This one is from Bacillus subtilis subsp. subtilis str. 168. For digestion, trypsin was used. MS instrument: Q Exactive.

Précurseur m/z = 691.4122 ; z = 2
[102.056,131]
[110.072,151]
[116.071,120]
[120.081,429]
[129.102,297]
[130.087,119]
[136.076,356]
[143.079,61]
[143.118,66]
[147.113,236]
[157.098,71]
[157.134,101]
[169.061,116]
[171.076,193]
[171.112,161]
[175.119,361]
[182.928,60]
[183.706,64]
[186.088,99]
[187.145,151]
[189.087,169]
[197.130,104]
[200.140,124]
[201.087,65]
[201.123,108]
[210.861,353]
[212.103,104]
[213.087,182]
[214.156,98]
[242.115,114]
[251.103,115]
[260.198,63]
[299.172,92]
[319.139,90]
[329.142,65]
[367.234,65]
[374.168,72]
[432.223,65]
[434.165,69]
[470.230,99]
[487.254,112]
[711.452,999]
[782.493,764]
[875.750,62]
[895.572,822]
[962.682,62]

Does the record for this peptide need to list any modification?
No, there is none to report.

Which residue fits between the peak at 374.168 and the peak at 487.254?
Measured gap 113.086 versus residue mass 113.084: a match to leucine or isoleucine (L/I).

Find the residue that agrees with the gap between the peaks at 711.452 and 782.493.
A residue mass of 71.037, that of alanine (A), matches the observed gap of 71.041.

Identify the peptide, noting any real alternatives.
1. STANLLAPIIVNR 99%

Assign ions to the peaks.
711.452  y6+
895.572  y8+
782.493  y7+
175.119  y1+
171.076  b2-H2O+
189.087  b2+
242.115  b3-H2O+
487.254  b5+
186.088  internal AN
470.230  b5-NH3+
299.172  internal ANL
374.168  b4+